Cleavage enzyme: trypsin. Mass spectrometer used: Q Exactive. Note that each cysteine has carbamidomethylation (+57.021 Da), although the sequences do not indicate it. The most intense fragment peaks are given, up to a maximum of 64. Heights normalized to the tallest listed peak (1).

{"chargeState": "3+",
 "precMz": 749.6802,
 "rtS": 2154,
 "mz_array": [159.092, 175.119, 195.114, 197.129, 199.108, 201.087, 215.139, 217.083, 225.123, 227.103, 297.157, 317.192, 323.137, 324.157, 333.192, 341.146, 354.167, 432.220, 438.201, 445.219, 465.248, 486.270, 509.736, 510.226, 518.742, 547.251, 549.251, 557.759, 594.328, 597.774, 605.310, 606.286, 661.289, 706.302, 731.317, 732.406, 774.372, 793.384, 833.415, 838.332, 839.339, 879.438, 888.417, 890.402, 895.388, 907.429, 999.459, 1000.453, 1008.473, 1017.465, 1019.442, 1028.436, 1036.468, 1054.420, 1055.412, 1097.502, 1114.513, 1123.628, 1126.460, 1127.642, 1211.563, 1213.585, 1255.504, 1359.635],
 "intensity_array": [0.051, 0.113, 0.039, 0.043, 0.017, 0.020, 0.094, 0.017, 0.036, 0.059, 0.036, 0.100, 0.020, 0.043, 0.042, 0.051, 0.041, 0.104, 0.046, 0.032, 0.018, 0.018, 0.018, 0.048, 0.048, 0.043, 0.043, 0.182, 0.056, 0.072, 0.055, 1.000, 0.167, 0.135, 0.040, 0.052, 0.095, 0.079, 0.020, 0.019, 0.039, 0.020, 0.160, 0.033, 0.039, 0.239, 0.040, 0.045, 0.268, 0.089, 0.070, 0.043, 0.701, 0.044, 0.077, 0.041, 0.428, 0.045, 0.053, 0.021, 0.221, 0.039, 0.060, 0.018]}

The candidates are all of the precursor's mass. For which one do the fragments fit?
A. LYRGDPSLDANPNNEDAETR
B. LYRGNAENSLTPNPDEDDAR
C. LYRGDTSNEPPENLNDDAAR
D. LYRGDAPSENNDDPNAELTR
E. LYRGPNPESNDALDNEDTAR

Answer: C (LYRGDTSNEPPENLNDDAAR).

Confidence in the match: 99%
Annotation:
* 175.119 = y1
* 195.114 = internal PP
* 199.108 = internal EP-CO
* 217.083 = internal DT
* 227.103 = internal EP
* 317.192 = y3
* 323.137 = internal NEP-H2O
* 324.157 = internal EPP
* 341.146 = internal NEP
* 432.220 = y4
* 438.201 = internal NEPP
* 509.736 = b9-H2O^2
* 510.226 = b9-NH3^2
* 518.742 = b9^2
* 547.251 = y5
* 549.251 = y10-NH3^2
* 557.759 = y10^2
* 597.774 = y11-NH3^2
* 605.310 = b5
* 606.286 = y11^2
* 661.289 = y6
* 774.372 = y7
* 793.384 = b7
* 879.438 = a8
* 888.417 = y8
* 890.402 = b8-NH3
* 907.429 = b8
* 999.459 = y9-H2O
* 1008.473 = a9
* 1017.465 = y9
* 1019.442 = b9-NH3
* 1028.436 = b19-NH3^2
* 1036.468 = b9
* 1114.513 = y10
* 1211.563 = y11